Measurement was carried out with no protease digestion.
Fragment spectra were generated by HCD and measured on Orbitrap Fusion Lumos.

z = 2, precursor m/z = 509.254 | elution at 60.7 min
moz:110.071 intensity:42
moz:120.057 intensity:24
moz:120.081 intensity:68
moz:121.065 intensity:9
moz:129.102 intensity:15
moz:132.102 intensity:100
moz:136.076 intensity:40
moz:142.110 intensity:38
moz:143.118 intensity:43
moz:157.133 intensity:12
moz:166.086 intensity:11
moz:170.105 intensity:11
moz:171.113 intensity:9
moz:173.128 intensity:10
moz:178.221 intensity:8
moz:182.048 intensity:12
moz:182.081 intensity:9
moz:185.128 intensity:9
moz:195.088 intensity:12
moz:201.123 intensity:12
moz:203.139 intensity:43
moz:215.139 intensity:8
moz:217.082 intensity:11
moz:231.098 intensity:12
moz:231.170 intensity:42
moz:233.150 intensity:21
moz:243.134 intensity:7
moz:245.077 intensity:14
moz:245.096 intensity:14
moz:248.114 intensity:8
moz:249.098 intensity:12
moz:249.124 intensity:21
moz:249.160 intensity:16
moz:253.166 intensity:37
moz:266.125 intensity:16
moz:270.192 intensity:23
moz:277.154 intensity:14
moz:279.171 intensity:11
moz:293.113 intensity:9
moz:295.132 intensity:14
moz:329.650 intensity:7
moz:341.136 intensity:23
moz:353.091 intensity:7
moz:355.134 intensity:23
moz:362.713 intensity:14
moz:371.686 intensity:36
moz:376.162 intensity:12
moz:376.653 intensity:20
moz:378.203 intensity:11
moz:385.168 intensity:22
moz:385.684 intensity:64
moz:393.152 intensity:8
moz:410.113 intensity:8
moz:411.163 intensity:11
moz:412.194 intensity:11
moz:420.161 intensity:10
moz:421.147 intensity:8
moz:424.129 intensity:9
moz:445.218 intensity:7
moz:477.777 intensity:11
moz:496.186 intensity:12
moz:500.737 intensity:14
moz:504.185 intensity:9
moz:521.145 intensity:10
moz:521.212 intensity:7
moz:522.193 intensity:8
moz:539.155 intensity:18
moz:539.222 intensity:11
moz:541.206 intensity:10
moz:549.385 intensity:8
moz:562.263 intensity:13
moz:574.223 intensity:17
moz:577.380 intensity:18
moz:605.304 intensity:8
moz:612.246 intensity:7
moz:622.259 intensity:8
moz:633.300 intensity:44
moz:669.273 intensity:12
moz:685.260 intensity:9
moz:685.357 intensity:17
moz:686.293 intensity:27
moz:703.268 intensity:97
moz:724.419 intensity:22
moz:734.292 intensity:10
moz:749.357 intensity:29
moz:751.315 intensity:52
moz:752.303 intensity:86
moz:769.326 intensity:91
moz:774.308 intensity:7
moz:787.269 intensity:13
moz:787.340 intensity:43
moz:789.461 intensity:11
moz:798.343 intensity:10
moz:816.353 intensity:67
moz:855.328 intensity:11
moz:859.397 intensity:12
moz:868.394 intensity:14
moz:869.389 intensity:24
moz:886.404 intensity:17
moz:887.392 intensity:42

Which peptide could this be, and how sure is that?
1. QHGDTFTVL	very strong, 99%

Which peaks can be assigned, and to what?
110.07 [imm(H)], 120.08 [imm(F)], 132.10 [y1], 231.17 [y2], 248.11 [b2-H2O], 249.10 [b2-NH3], 266.13 [b2], 385.17 [b7-H2O++], 420.16 [b4-H2O], 421.15 [b4-NH3], 500.74 [precursor-NH3++], 521.21 [b5-H2O], 522.19 [b5-NH3], 539.22 [b5], 686.29 [b6], 769.33 [b7-H2O], 787.34 [b7], 868.39 [b8-H2O], 869.39 [b8-NH3], 886.40 [b8]
Likely interfering peptide: GHSEYELAI (2+, m/z 509.75): 195.09 [b2], 203.14 [y2], 411.16 [b4], 574.22 [b5], 703.27 [b6], 816.35 [b7], 887.39 [b8]